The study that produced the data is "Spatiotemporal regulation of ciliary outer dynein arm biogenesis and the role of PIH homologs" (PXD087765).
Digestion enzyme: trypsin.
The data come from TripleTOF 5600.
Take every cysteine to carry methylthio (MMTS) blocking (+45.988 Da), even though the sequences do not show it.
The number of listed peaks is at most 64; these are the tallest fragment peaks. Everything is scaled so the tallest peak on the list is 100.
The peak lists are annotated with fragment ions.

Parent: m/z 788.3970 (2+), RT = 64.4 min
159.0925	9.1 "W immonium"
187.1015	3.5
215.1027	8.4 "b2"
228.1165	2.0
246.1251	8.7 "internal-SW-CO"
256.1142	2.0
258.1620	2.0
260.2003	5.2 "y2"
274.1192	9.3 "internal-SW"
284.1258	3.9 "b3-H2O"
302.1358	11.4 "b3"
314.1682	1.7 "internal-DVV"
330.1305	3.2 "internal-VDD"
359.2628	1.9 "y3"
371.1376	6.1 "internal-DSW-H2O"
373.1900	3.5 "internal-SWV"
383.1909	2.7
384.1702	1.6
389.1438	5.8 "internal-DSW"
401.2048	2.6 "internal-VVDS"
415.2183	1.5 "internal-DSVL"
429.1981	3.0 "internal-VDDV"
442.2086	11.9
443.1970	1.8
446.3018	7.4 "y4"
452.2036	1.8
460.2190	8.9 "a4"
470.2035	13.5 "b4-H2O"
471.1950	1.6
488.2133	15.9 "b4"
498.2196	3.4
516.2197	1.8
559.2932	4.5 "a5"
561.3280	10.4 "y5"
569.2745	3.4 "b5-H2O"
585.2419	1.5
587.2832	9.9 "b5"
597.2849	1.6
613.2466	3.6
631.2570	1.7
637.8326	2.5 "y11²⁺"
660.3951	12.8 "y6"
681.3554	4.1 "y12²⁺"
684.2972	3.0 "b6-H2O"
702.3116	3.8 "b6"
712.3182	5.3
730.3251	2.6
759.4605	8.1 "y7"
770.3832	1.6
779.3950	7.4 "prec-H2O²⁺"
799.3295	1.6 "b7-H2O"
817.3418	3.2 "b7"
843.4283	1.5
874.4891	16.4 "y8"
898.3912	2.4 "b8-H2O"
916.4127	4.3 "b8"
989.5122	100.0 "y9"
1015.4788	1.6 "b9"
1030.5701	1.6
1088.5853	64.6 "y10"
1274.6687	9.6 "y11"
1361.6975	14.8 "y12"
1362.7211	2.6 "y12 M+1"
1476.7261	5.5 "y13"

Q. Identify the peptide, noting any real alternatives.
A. VDSWVDDVVDSVLK - 0.99

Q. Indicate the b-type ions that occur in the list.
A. b2, b3, b4, b5, b6, b7, b8 and b9.

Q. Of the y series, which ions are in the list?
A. y2, y3, y4, y5, y6, y7, y8, y9, y10, y11, y12 and y13.

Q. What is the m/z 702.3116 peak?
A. m/z 702.3116 represents b6, namely the first 6 residues (VDSWVD), charge 1+.